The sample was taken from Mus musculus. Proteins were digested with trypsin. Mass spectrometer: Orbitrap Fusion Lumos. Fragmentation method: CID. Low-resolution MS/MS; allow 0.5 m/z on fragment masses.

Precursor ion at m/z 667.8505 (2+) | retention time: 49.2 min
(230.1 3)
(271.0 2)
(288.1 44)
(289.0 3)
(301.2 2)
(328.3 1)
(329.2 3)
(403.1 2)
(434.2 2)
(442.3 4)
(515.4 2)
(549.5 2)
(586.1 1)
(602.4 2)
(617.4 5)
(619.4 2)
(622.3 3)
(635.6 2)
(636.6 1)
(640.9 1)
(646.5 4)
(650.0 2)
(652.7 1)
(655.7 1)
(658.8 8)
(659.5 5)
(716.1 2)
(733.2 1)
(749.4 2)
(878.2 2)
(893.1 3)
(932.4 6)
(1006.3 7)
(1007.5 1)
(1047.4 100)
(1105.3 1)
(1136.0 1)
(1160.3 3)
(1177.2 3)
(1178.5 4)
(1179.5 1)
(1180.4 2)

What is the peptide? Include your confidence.
(tmt)-VLC(cam)NSEDIR - 99%

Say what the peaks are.
ion	m/z
y(2)-NH3	271.0
y(2)	288.1
b(1)	329.2
y(3)	403.1
b(2)	442.3
p-H2O(2+)	658.8
y(7)	893.1
b(6)	932.4
y(8)	1006.3
y(8) isotope	1007.5
b(7)	1047.4
b(8)	1160.3

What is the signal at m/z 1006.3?
The peak at m/z 1006.3 comes from y(8), that is, the last 8 residues (LCNSEDIR), charge 1+.

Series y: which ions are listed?
y2, y3, y7 and y8.

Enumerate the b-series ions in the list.
b1, b2, b6, b7 and b8.

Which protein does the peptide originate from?
Filamin-A (Flna, Q8BTM8), residues 647 to 655.